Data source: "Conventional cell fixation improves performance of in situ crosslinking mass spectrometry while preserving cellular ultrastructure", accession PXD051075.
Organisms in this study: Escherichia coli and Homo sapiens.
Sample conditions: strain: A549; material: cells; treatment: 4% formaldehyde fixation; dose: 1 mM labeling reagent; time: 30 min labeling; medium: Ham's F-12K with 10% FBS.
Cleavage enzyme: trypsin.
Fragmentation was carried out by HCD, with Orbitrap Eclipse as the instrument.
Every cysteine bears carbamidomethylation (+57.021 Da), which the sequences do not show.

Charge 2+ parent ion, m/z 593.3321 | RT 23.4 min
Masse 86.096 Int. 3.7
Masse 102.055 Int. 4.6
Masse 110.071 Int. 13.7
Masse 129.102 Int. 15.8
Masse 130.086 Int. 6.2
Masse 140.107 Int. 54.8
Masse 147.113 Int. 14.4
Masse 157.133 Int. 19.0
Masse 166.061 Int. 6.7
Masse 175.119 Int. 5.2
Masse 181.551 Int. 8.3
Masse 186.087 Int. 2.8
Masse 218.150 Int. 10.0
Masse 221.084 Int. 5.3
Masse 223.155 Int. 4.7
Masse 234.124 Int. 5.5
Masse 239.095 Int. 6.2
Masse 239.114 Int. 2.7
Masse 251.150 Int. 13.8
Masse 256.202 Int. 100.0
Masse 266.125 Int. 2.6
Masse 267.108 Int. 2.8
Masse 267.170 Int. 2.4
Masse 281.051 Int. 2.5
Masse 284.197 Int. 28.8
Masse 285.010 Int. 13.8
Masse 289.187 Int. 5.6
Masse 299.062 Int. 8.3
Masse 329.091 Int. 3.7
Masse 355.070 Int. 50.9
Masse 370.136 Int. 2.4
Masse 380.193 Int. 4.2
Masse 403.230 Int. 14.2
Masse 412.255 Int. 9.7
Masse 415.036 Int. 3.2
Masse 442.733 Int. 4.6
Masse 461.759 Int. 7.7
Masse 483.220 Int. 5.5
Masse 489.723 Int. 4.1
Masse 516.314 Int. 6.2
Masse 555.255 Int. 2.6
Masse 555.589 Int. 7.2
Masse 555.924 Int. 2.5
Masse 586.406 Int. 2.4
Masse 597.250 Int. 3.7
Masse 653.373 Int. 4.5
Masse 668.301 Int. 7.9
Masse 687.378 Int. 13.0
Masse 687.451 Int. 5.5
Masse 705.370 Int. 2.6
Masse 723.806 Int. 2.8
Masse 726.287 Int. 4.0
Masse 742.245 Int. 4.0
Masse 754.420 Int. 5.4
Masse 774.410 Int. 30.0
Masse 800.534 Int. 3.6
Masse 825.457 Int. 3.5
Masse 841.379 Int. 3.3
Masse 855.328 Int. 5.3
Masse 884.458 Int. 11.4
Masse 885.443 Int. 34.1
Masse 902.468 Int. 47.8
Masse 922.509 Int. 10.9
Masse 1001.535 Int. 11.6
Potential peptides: {"K[Propionyl]VQSGNINAAK": "90%"}
Molecular formula: C50H88N16O17
Precursor mass error: -1.4 ppm
Explained intensity: 55%
Bonds covered: 9 of 10
From protein: T-complex protein 1 subunit gamma (CCT3, P49368)
Species: Homo sapiens
Measured neutral mass: 1184.650 Da
Order not fixed by the main ion series: G5-N6
Annotated peaks: y1 (147.11); y2 (218.15); y3 (289.19); y4 (403.23); y5 (516.31); y7 (687.38); y8 (774.41); y9 (902.47); y10 (1001.54); b2 (284.20); b3 (412.26); y1-H2O (129.10); y1-NH3 (130.09); y9-H2O (884.46); y9-NH3 (885.44); y9-H2O 2+ (442.73); b2-NH3 (267.17); a1 (157.13); a2 (256.20); internal-NA (186.09); imm L/I (86.10)